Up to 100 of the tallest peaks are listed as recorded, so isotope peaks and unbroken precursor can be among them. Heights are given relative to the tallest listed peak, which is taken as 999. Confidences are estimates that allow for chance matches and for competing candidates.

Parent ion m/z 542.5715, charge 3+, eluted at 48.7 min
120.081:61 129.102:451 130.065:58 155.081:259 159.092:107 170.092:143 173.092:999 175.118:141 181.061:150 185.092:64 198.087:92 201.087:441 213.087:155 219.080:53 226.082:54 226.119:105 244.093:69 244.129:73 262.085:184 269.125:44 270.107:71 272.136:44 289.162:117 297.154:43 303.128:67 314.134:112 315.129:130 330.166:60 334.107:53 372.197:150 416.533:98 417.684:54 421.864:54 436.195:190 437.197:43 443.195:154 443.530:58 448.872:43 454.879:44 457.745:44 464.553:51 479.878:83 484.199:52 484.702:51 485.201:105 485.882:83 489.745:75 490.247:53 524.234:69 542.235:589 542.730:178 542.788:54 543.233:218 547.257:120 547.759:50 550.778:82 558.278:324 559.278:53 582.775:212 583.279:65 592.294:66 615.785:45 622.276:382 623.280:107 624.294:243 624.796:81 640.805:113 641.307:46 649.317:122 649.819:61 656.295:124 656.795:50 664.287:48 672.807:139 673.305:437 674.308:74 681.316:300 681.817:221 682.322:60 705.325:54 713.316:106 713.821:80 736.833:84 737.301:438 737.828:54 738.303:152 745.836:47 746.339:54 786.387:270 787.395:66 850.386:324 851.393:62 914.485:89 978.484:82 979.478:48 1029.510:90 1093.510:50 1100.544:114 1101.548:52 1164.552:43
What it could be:
1) AENM[Oxidation]ADKLDWM[Oxidation]NR (confidence 0.99)
Modifications: oxidation on M4 and oxidation on M11
Monoisotopic mass: 1624.6974 Da
Precursor mass error: -2.9 ppm
Matched intensity: 59%
Bond coverage: 11 of 12
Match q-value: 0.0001
Source protein: dynamin GTPase (AXG93_1838s1110, A0A176WGT2)
Order taken from the database: A1-E2
Peak identities:
ion	m/z
y1	175.118
y2	289.162
y3	436.195
y4	622.276
y5	737.301
y6	850.386
y7	978.484
y7++	489.745
y8	1093.510
y8++	547.257
y9	1164.552
y9++	582.775
y10++	656.295
y11++	713.316
b2	201.087
b3	315.129
y2-NH3	272.136
y3-CH4SO	372.197
y4-CH4SO	558.278
y4-NH3++	303.128
y5-CH4SO	673.305
y6-CH4SO	786.387
y7-CH4SO	914.485
y7-CH4SO++	457.745
y8-CH4SO	1029.510
y9-CH4SO	1100.544
y9-CH4SO++	550.778
y10-CH4SO++	624.294
y11-CH4SO++	681.316
a2	173.092
internal-M[Oxidation]AD	334.107
imm W	159.092
y3 iso1	437.197
y7++ iso1	490.247
y8++ iso1	547.759
y4-CH4SO iso1	559.278
y9++ iso1	583.279
y4 iso1	623.280
y10-CH4SO++ iso1	624.796
y10++ iso1	656.795
y5-CH4SO iso1	674.308
y11-CH4SO++ iso1	681.817
y11-CH4SO++ iso2	682.322
y11++ iso1	713.821
y5 iso1	738.303
y6-CH4SO iso1	787.395
y6 iso1	851.393
y9-CH4SO iso1	1101.548

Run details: The sample under study is from Marchantia polymorpha. Peptides were produced with trypsin as the protease. MS instrument: Orbitrap Exploris 480 | fragmentation: HCD.